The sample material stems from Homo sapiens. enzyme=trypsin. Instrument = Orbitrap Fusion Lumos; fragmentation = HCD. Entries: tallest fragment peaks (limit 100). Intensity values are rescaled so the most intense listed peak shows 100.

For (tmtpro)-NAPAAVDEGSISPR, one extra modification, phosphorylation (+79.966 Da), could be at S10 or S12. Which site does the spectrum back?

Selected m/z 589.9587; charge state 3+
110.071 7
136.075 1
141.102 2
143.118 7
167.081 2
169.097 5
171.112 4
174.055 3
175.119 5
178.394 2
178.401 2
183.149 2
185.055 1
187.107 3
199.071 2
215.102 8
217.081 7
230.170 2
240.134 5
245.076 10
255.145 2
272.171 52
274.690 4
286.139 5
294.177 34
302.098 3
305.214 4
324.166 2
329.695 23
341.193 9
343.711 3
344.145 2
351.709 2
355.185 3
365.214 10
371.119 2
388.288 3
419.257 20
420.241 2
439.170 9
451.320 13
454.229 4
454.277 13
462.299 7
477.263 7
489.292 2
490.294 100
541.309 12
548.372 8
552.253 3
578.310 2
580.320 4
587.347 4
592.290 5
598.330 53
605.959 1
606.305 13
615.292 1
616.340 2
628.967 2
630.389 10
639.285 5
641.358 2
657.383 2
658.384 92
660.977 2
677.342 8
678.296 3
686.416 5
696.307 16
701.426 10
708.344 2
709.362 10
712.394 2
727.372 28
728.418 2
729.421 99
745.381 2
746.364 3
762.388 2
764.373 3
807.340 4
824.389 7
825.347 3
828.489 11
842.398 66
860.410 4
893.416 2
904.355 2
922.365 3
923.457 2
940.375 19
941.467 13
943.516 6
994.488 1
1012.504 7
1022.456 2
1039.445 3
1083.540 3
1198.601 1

The modification resides on S12; written in full, (tmtpro)-NAPAAVDEGSIS(ph)PR. The fragment evidence, y3 at 439.170 and y4 at 552.253, agrees with S12 but not with S10.

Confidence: 0.99
Ions assigned: 490.294 (b2) | 729.421 (b5) | 658.384 (b4) | 842.398 (y8-H3PO4) | 598.330 (y6-H3PO4) | 272.171 (y2) | 727.372 (y7-H3PO4) | 419.257 (b1) | 940.375 (y8) | 696.307 (y6) | 454.277 (y4-H3PO4) | 941.467 (y9-H3PO4) | 541.309 (y5-H3PO4) | 828.489 (b6) | 701.426 (a5) | 245.076 (internal DE) | 630.389 (a4) | 341.193 (y3-H3PO4) | 439.170 (y3) | 215.102 (internal VD) | 217.081 (internal DE-CO) | 462.299 (a2) | 1012.504 (y10-H3PO4) | 143.118 (internal AV-CO) | 943.516 (b7) | 240.134 (internal APA) | 286.139 (internal AVD) | 169.097 (internal AP) | 175.119 (y1) | 639.285 (y5) | 807.340 (y7-H2O) | 305.214 (intact tag) | 454.229 (internal PAAVD) | 587.347 (b3) | 171.112 (internal AV) | 922.365 (y8-H2O) | 1039.445 (y9) | 825.347 (y7) | 302.098 (internal DEG) | 1083.540 (y11-H3PO4) | 678.296 (y6-H2O) | 187.107 (internal VD-CO) | 552.253 (y4) | 641.358 (b4-NH3) | 255.145 (y2-NH3) | 141.102 (internal AP-CO) | 712.394 (b5-NH3) | 344.145 (internal VDE) | 1198.601 (b10-H2O)